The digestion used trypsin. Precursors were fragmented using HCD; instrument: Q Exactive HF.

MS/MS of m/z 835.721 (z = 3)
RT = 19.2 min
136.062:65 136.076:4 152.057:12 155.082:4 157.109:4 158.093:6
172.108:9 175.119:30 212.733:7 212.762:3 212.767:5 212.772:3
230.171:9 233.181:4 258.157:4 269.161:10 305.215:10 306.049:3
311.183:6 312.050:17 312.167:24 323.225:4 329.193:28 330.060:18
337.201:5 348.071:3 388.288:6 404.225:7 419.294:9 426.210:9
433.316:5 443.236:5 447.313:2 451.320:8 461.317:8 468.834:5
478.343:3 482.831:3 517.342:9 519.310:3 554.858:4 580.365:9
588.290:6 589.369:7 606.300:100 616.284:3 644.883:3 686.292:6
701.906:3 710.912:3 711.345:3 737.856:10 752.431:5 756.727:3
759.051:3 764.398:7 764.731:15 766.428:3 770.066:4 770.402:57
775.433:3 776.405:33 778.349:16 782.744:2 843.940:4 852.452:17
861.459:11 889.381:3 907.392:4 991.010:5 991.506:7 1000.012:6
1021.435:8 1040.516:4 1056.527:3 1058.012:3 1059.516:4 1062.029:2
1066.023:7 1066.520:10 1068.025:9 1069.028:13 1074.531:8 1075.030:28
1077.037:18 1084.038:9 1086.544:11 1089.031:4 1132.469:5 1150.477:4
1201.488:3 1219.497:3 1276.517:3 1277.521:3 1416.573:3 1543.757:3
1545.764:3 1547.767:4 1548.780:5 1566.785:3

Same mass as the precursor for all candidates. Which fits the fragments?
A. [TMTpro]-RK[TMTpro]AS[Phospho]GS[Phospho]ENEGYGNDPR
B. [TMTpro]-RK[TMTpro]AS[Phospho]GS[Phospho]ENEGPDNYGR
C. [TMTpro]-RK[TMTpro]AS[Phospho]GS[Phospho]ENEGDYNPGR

Option C: [TMTpro]-RK[TMTpro]AS[Phospho]GS[Phospho]ENEGDYNPGR.

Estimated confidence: 99%
Ions assigned:
imm. Y	136.08
y1-H2O	157.11
y1-NH3	158.09
y1	175.12
whole tag	305.22
y3-H2O	311.18
y3-NH3	312.17
y3	329.19
y4-NH3	426.21
y4	443.24
b2++	447.31
b1	461.32
b3++	482.83
b4-H3PO4++	517.34
y5	606.30
y7	778.35
y8-H2O	889.38
y8	907.39
y9	1021.44
y10-H2O	1132.47
y10	1150.48
y11-H3PO4	1219.50
y12-H3PO4	1276.52
y12-H3PO4 13C	1277.52